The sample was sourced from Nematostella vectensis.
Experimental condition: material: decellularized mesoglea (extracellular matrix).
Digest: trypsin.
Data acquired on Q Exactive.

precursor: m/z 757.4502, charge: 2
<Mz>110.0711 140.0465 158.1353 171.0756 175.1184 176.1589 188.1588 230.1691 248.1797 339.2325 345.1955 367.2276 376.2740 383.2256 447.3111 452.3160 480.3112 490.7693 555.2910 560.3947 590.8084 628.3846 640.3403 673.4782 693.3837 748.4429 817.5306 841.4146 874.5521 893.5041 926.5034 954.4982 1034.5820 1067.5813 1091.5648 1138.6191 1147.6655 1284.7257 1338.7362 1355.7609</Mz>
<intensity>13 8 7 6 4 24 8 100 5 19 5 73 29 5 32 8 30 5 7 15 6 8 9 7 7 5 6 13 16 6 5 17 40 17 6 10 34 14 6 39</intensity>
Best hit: [+229.1629]-HIC[+57.0215]GGSLIAK[+229.1629]
Posterior probability: 0.99
Mods: a TMT 6/10/11-plex tag on the N-terminus, carbamidomethylation on C3 and a TMT 6/10/11-plex tag on K10 | Molecular formula: C61[13C]8H118N16[15N]2O17S | Mass error: +0.4 ppm | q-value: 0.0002 | From protein: Peptidase S1 domain-containing protein (NEMVEDRAFT_v1g105779, A7S5Y0) | Residues: 25-34 | Protein's organism: Nematostella vectensis | Stretches of unproven order: G5-S6
Fragment matches: whole tag at 230.1691; b1 at 367.2276; y8 at 1034.5820; y9 at 1147.6655; y2 at 447.3111; b2 at 480.3112; y1 at 376.2740; a1 at 339.2325; b8 at 1067.5813; b7 at 954.4982; y7 at 874.5521; y3 at 560.3947; b6 at 841.4146; immonium H at 110.0711; b9 at 1138.6191; b3 at 640.3403; a2 at 452.3160; y4 at 673.4782; y6 at 817.5306; a7 at 926.5034; precursor-H2O++ at 748.4429